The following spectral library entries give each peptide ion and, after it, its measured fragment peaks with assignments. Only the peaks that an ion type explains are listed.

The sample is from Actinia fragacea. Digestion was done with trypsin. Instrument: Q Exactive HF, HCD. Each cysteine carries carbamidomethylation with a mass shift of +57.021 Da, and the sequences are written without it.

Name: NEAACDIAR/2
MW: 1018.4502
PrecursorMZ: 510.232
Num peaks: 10
102.055 37 imm E
133.043 31 imm C(cam)
175.119 66 y1
216.097 52 a2
226.081 27 b2-H2O
244.092 54 b2
359.240 26 y3
634.296 36 y5
705.333 81 y6
776.369 100 y7
Estimated probability: 99%

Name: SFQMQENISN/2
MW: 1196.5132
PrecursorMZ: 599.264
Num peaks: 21
101.071 41 imm Q
102.055 11 imm E
104.053 9 imm M
120.081 24 imm F
133.061 100 y1
200.139 9 internal NI-CO
201.123 17 internal IS
202.082 10 y2-H2O
203.066 47 y2-NH3
207.112 55 a2
220.092 72 y2
228.134 8 internal NI
235.106 23 b2
244.092 9 internal EN
258.108 11 internal QE
260.106 10 internal QM
276.134 9 internal FQ
315.165 9 y3-H2O
363.165 40 b3
372.150 11 internal QEN
865.344 10 b7
Estimated probability: 99%